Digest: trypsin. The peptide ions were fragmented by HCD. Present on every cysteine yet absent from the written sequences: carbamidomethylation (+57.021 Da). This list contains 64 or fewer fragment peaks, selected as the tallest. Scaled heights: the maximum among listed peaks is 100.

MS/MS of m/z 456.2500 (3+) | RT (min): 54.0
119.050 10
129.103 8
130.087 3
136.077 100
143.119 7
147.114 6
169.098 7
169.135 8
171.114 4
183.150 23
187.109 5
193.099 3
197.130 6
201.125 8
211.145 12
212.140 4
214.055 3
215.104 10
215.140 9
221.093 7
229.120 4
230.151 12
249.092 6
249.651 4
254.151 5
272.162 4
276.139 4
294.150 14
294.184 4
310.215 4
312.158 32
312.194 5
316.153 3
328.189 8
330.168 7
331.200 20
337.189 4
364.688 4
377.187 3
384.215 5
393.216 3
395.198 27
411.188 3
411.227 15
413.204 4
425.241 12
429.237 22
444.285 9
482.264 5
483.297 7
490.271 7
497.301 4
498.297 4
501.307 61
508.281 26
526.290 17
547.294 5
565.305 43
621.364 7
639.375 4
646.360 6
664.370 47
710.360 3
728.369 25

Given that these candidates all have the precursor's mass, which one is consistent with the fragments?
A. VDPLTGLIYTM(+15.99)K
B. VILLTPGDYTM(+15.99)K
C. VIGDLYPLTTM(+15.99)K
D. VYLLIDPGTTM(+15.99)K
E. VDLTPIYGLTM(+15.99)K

Pick E, VDLTPIYGLTM(+15.99)K.

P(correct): 0.99
Fragment ions: 147.114 = y1 | 294.150 = y2 | 395.198 = y3 | 508.281 = y4 | 565.305 = y5 | 728.369 = y6 | 364.688 = y6^2+ | 215.104 = b2 | 328.189 = b3 | 429.237 = b4 | 526.290 = b5 | 639.375 = b6 | 129.103 = y1-H2O | 130.087 = y1-NH3 | 230.151 = y2-CH4SO | 276.139 = y2-H2O | 331.200 = y3-CH4SO | 377.187 = y3-H2O | 444.285 = y4-CH4SO | 490.271 = y4-H2O | 501.307 = y5-CH4SO | 547.294 = y5-H2O | 664.370 = y6-CH4SO | 710.360 = y6-H2O | 411.227 = b4-H2O | 621.364 = b6-H2O | 187.109 = a2 | 498.297 = a5 | 143.119 = internal-GL-CO | 171.114 = internal-GL | 183.150 = internal-PI-CO | 193.099 = internal-YG-CO | 197.130 = internal-LT-H2O | 201.125 = internal-DL-CO | 211.145 = internal-PI | 215.140 = internal-LT | 221.093 = internal-YG | 229.120 = internal-DL | 249.092 = internal-TM(+15.99) | 254.151 = internal-GLT-H2O | 272.162 = internal-GLT | 294.184 = internal-LTP-H2O | 312.158 = internal-DLT-H2O | 312.194 = internal-LTP | 330.168 = internal-DLT | 136.077 = Y immonium